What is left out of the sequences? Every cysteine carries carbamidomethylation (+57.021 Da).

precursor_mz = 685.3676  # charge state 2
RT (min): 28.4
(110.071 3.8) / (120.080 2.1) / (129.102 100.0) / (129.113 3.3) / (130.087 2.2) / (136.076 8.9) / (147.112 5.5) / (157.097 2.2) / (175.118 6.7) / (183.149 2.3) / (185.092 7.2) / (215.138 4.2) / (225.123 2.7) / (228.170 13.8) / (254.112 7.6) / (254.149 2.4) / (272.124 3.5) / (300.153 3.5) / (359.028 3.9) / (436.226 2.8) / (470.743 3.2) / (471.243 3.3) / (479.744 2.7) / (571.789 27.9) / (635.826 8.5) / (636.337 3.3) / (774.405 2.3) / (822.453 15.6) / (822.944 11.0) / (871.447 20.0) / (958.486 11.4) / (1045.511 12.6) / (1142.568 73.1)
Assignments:
y1+: 175.118
y6+: 774.405
y7+: 871.447
y7++: 436.226
y8+: 958.486
y8++: 479.744
y9+: 1045.511
y10+: 1142.568
y10++: 571.789
y11++: 635.826
b2+: 228.170
y8-H2O++: 470.743
internal PS-CO: 157.097
internal PS: 185.092
internal PSS-H2O: 254.112
internal PSS: 272.124
internal EVEL: 471.243
imm R: 129.113
Proposed sequence: VKPSSPEVELER, very high
Mods: none
Elemental formula: C59H100N16O21
Theoretical neutral mass: 1368.7249 Da
Intensity explained: 55%
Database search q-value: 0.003
Source protein: Coatomer subunit epsilon (100113719, A0A7M7LJG4)
Protein positions: 33-44
Organism: Nasonia vitripennis

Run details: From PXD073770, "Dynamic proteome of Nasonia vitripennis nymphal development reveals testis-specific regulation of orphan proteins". This one is from Nasonia vitripennis. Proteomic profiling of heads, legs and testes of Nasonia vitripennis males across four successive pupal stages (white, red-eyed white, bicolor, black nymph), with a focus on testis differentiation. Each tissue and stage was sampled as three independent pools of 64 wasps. Proteins were proteolysed with trypsin. What were the spectra measured on? Q Exactive HF.